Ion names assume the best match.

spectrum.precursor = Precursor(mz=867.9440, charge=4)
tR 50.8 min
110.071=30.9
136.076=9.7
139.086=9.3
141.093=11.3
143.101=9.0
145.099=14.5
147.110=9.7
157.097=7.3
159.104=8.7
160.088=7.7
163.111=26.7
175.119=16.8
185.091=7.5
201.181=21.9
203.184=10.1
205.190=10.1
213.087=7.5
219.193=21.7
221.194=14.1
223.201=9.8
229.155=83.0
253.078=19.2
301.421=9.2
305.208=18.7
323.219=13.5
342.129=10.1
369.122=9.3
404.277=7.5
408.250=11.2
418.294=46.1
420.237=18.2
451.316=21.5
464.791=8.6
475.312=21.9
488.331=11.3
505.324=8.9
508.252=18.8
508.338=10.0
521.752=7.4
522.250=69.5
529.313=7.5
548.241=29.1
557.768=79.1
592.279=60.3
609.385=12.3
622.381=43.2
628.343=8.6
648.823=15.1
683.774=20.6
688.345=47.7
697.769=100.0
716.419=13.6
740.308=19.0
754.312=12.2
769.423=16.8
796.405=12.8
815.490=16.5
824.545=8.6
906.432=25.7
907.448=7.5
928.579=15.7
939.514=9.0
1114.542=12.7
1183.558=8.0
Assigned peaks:
y1	451.316
y2	508.338
y3	609.385
y4	769.423
y6	939.514
b1	418.294
b2	505.324
b4	716.419
b5	815.490
b6	928.579
y12-H2O^2	796.405
Putative IDs:
1. (itraq8)-LSPNVLEESAVSDDVLSPDEEGIC(cam)TGK(itraq8) (confidence 0.90)
Modifications: an iTRAQ 8-plex tag on the N-terminus, carbamidomethylation on C24 and an iTRAQ 8-plex tag on K27 | Molecular formula: C133[13C]14H242N36[15N]2O55S | Calculated mass: 3467.7439 Da | Share of listed intensity explained: 14% | Backbone bonds with an ion: 10 of 26 | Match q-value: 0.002 | Protein: Dedicator of cytokinesis protein 7 (C7M84_024461, A0A423U0Y7) | Residues: 471-497 | Protein's organism: Penaeus vannamei | Precursor neutral mass: 3467.747 Da | Residues the ladder does not order: P3-N4, E7-E21, G22-I23

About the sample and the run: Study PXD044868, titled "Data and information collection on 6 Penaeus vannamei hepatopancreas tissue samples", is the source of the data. Sample origin: Penaeus vannamei. Experimental condition: material: hepatopancreas; treatment: white spot syndrome virus infection; time: 12 h post infection. Digested with trypsin. Mass spectrometer: Q Exactive HF.